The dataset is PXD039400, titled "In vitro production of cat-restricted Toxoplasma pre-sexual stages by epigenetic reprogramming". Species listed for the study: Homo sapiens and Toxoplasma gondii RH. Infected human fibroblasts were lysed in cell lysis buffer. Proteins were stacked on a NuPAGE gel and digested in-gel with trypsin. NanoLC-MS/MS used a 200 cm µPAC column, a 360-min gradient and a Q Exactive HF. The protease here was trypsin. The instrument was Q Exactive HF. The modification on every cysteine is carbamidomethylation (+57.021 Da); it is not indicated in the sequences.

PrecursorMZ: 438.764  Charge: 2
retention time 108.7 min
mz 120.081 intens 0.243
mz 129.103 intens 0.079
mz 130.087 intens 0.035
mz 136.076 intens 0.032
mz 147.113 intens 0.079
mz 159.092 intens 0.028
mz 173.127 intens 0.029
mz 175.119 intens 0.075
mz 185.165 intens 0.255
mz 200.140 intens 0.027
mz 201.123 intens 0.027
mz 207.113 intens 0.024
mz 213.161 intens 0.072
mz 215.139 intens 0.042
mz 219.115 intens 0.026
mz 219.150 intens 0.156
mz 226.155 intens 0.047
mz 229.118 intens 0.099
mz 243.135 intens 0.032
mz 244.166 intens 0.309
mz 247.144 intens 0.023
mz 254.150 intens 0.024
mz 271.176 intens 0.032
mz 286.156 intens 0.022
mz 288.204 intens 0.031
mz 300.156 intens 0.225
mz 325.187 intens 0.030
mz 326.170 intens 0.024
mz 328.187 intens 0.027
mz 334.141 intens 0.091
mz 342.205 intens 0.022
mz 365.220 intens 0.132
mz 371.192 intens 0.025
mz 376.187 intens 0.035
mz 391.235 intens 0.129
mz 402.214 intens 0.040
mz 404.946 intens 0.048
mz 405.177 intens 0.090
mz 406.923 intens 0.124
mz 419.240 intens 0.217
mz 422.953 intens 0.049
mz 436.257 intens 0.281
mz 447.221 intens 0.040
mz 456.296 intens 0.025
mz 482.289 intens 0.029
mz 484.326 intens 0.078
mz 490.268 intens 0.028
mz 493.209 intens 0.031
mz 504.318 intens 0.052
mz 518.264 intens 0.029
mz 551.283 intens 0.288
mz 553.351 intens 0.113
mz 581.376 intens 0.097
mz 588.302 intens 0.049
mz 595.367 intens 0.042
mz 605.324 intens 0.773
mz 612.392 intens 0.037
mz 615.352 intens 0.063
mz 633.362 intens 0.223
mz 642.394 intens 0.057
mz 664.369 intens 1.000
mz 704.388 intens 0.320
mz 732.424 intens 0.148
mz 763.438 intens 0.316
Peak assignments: 120.081 = imm(F) | 129.103 = y1-H2O+ | 130.087 = y1-NH3+ | 147.113 = y1+ | 185.165 = a2+ | 200.140 = y2-H2O+ | 201.123 = y2-NH3+ | 213.161 = b2+ | 300.156 = internal-LDA | 328.187 = internal-VLD | 334.141 = internal-DAF | 365.220 = y3+ | 405.177 = internal-DAFA | 436.257 = y4+ | 551.283 = y5+ | 664.369 = y6+ | 763.438 = y7+
Putative peptide: LVLDAFAK (99%)
Mods: none
Explained intensity: 45%
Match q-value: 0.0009
Taxon: Toxoplasma gondii
Neutral mass: 875.513 Da
Stretches of unproven order: F6-A7